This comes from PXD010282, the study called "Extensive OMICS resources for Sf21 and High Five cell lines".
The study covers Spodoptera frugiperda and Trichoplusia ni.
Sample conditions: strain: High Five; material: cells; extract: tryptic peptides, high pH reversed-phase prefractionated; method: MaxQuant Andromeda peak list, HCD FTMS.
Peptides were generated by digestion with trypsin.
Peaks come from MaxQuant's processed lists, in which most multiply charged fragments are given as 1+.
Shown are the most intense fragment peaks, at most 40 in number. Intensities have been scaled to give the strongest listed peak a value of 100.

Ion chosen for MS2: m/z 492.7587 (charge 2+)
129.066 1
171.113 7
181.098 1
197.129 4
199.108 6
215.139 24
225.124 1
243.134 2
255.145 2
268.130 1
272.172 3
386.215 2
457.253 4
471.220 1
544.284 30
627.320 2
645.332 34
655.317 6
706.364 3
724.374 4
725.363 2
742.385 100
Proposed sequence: EIPTSANPR (confidence 0.99)
Formula: C41H69N13O15
Precursor error: -0.8 ppm
Backbone bonds with an ion: 6 of 8
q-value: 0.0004
Organism: Trichoplusia ni
Measured neutral mass: 983.503 Da
Order taken from the database: E1-I2, P8-R9
Assignments: 272.172 -> y2, 386.215 -> y3, 457.253 -> y4, 544.284 -> y5, 645.332 -> y6, 742.385 -> y7, 243.134 -> b2, 255.145 -> y2-NH3, 627.320 -> y6-H2O, 724.374 -> y7-H2O, 725.363 -> y7-NH3, 225.124 -> b2-H2O, 215.139 -> a2, 171.113 -> PT-CO internal, 181.098 -> PT-H2O internal, 199.108 -> PT internal, 471.220 -> PTSAN internal